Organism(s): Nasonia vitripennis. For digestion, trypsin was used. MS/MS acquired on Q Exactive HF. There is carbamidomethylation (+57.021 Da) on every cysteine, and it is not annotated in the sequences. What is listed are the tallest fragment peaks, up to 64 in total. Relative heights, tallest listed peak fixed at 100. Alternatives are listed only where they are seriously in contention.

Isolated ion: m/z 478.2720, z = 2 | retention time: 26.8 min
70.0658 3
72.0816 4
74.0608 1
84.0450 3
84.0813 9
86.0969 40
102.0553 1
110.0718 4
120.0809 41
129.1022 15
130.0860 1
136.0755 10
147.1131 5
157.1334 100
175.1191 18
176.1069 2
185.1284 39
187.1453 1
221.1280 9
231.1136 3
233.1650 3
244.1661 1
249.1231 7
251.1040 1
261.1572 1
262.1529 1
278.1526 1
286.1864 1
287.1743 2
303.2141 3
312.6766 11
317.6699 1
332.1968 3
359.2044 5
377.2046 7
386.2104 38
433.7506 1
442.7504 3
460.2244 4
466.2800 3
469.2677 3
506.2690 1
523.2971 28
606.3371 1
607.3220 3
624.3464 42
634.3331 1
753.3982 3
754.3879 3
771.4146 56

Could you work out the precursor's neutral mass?
Applying (m/z − 1.00728) × 2 yields 954.529 Da.

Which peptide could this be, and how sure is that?
AIFTGYKR, probability 99%

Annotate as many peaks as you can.
  74.06 imm T
  84.08 imm K-NH3
  86.10 imm L/I
  120.08 imm F
  136.08 imm Y
  157.13 a2
  175.12 y1
  185.13 b2
  221.13 internal-FT-CO
  231.11 internal-FT-H2O
  233.17 internal-IF-CO
  249.12 internal-FT
  261.16 internal-IF
  262.15 y4^2
  286.19 y2-NH3
  303.21 y2
  312.68 y5^2
  332.20 b3
  377.20 y6-H2O^2
  386.21 y6^2
  433.75 y7-H2O^2
  442.75 y7^2
  466.28 y3
  469.27 prec-H2O^2
  506.27 y4-NH3
  523.30 y4
  606.34 y5-H2O
  607.32 y5-NH3
  624.35 y5
  753.40 y6-H2O
  754.39 y6-NH3
  771.41 y6

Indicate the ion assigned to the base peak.
m/z 157.1334 represents a2, namely the first 2 residues (AI), charge 1+, minus CO.

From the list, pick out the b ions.
b2 and b3.